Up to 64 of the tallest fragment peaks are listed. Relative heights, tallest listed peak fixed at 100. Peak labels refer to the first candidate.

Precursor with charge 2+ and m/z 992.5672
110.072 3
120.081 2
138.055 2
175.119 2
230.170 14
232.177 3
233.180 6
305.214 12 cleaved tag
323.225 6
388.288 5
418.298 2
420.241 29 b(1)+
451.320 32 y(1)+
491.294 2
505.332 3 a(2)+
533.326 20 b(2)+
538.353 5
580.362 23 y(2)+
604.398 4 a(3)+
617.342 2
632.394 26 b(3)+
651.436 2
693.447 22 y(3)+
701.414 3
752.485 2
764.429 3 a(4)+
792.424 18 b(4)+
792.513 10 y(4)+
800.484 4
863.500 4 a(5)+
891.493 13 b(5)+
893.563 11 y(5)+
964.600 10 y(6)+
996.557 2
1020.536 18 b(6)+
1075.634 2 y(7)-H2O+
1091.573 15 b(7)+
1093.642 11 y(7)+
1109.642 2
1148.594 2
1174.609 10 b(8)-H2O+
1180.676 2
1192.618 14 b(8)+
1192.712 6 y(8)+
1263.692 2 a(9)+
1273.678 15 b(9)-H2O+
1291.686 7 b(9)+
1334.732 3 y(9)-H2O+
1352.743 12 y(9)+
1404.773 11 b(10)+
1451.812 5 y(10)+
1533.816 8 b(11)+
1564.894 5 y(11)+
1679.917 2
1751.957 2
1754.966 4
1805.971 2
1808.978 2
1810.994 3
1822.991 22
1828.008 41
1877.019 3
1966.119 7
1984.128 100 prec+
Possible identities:
1. (tmtpro)-DLVC(cam)VEATVIEK(tmtpro) (confidence 99%)
Mods: a TMTpro tag on the N-terminus, carbamidomethylation on C4 and a TMTpro tag on K12
Formula: C75[13C]14H152N16[15N]4O27S
Calculated monoisotopic mass: 1983.1208 Da
Bond coverage: 11 of 11
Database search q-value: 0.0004
Source protein: Large ribosomal subunit protein bL21m (MRPL21, A0A9F2NQT6)
Position in protein: 142-153
Precursor neutral mass: 1983.120 Da
Order not fixed by the main ion series: none

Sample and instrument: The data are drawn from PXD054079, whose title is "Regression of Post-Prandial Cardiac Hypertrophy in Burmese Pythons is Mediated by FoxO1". Organism of origin: Python bivittatus. Sample details: material: heart ventricle tissue; mixed: pooled feeding timepoints (TMT multiplex). Digestion of the proteins employed trypsin. Analysis was carried out on Q Exactive HF-X. Multiply charged fragments may be listed at their singly charged m/z, since the data were charge-deconvoluted.